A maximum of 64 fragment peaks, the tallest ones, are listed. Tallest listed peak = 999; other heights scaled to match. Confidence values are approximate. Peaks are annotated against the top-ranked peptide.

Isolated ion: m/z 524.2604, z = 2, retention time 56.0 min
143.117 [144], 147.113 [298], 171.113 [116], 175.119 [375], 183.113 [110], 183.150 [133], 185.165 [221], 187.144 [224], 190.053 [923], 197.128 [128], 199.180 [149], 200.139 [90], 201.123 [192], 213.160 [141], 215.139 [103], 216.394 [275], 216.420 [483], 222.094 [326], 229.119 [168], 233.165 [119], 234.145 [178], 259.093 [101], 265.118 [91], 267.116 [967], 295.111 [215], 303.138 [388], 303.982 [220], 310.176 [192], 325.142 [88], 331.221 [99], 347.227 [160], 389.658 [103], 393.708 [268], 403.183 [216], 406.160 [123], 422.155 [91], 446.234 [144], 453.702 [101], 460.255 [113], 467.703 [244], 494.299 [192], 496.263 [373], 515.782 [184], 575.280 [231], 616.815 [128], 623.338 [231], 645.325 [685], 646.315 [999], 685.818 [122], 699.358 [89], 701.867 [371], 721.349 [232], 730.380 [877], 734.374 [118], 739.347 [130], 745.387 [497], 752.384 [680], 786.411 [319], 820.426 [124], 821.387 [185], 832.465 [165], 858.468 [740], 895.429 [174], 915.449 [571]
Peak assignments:
y1 +R	175.119
y4 +AAE	446.234
y5 +E	575.280
y6 +A	646.315
y7 +V	745.387
y8 +L	858.468
b1 +[Acetyl]-M[Oxidation]	190.053
b2 +L	303.138
Leading candidate: [Acetyl]-M[Oxidation]LVAEAAER (secure, 99%)
Formula: C43H74N12O16S; Error: -0.4 ppm; Intensity explained: 25%; Bond coverage: 6 of 8; From protein: Methyltransferase-like 26 (METTL26, Q32KX8); Protein positions: 1-9; Observed mass: 1046.506 Da; Order not shown by the fragments: A6-E8
Looks chimeric with: MYEEFLSK, charge 2, m/z 523.75; its peaks: y1 147.113, y2 234.145, b2 295.111, y3 347.227, y4 494.299, y5 623.338, y6 752.384, y7 915.449

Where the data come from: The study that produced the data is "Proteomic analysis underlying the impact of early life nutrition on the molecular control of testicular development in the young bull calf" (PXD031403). The biological source of the sample is Bos taurus. Sample conditions: material: testes parenchyma. enzyme=trypsin. Note that the data were acquired on Q Exactive with HCD fragmentation.